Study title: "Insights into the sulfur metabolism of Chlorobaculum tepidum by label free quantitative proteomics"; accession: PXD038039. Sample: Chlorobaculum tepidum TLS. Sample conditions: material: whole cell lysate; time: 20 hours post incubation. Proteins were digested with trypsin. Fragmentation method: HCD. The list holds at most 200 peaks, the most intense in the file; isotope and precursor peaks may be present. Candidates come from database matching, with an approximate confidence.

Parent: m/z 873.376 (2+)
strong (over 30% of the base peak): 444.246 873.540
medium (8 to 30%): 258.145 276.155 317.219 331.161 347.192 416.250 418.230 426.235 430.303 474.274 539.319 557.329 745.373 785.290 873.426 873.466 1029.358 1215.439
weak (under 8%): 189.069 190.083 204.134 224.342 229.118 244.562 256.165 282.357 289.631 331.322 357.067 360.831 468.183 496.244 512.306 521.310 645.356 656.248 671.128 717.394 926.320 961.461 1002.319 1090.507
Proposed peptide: GMTDGGHEEDWIAAEK
Assignment confidence: 0.99
Other possibilities: -
PTMs: none
Share of listed intensity explained: 25%
Backbone bonds with an ion: 8 of 15
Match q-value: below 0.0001
Source protein: DUF2934 domain-containing protein (CT1201, Q8KD53)
Residues: 92-107
Precursor neutral mass: 1744.737 Da
Residues the ladder does not order: G1-M2, T3-H7, E9-D10, E15-K16
Peak labels: 418.230 y4, 1029.358 b10, 347.192 y3, 258.145 y2-H2O, 1215.439 b11, 276.155 y2, 785.290 b8, 656.248 b7, 717.394 y6, 1090.507 y9, 256.165 internal IAA, 961.461 y8, 189.069 b2